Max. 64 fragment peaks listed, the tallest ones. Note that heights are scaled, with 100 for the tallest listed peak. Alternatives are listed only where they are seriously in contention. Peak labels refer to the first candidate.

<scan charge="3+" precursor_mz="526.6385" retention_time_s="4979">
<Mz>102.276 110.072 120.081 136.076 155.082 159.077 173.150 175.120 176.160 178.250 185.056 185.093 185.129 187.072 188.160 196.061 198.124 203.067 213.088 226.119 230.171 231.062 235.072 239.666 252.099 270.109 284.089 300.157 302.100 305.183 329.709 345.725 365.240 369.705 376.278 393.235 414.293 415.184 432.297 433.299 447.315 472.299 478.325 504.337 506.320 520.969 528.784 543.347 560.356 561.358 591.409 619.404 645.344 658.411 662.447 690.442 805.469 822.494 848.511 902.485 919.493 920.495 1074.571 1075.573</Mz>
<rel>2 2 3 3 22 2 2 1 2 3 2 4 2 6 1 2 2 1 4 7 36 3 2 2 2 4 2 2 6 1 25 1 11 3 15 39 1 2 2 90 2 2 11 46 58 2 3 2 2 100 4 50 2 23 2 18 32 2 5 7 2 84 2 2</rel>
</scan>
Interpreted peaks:
y1 376.278
y2 433.299
y3 504.337
y4 561.358
y5 658.411
y5(2+) 329.709
b1 393.235
b2 506.320
b3 619.404
b4 690.442
b5 805.469
b6 920.495
b8 1074.571
y4-H2O 543.347
b6-H2O 902.485
a1 365.240
a2 478.325
a3 591.409
a4 662.447
internal PG 155.082
internal AD-CO 159.077
internal DP-CO 185.093
internal LA 185.129
internal AD 187.072
internal DD-CO 203.067
internal DP 213.088
internal PGA 226.119
internal DD 231.062
internal DPG 270.109
internal LAD 300.157
internal ADD 302.100
internal LADD 415.184
immonium Y 136.076
whole tag 230.171
b8+i 1075.573
Top candidate: (tmt)-YILADDPGAGK(tmt)
Assignment confidence: 99%
Mods: a TMT 6/10/11-plex tag on the N-terminus and a TMT 6/10/11-plex tag on K11
Cleavages seen: 10 of 10
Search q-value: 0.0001
Observed mass: 1576.894 Da
Stretches of unproven order: none

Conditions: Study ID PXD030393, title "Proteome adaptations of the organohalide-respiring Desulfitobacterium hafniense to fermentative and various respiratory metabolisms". The biological source of the sample is Desulfitobacterium hafniense DCB-2. Experimental condition: strain: DCB-2; material: cells; extract: OFF-Gel peptide fraction; fraction: 01. Proteins were cut into peptides with trypsin. Acquired on Orbitrap Fusion Lumos with HCD.